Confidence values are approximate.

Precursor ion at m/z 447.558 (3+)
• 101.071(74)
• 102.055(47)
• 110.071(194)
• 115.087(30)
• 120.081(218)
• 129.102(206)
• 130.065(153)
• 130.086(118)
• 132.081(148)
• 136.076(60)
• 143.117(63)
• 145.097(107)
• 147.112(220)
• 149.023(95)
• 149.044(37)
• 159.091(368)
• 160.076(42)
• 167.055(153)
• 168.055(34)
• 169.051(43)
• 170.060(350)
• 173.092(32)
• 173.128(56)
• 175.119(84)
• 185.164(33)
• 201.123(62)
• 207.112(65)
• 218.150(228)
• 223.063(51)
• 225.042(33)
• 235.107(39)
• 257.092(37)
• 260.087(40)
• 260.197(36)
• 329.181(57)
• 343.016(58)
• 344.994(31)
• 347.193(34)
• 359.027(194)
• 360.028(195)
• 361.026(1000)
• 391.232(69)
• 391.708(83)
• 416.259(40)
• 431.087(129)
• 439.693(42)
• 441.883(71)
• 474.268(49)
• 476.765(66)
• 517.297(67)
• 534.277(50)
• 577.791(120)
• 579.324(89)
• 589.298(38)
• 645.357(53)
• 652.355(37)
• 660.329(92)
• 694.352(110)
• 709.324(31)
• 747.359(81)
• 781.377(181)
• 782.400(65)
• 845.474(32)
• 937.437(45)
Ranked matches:
1. WSDGLHQAVEAK 0.65
2. WSDGIHQAVEAK 0.35
The I/L forms fit the peaks equally well.
Measured neutral mass: 1339.652 Da
Ions assigned (top candidate): imm(Q) 101.071; imm(E) 102.055; imm(H) 110.071; y1-H2O 129.102; y1-NH3 130.086; y1 147.112; imm(W) 159.091; y2-NH3 201.123; y2 218.150; int. SDG 260.087; y3-H2O 329.181; y3 347.193; y7²⁺ 391.708; b8-NH3²⁺ 439.693; precursor-NH3³⁺ 441.883; y9²⁺ 476.765; y5 517.297; y10²⁺ 534.277; y11²⁺ 577.791; y6 645.357
Probable co-eluting peptide: ISDYGLAR (2+, m/z 447.74): y1 175.119; y4 416.259; y5 579.324; y6 694.352; y7 781.377

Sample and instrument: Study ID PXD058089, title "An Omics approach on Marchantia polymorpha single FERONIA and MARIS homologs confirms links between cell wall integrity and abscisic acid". The specimen is from Marchantia polymorpha. The sample: run type: fraction series; material: thallus with rhizoids; pooled conditions: Tak-1, Tak-2, Mpfer-1, Mpmri-1; extract: strong cation exchange fractionation; fraction: SCX fraction 7. The digesting enzyme was trypsin. For these measurements the instrument was Q Exactive Plus and fragmentation was done by HCD.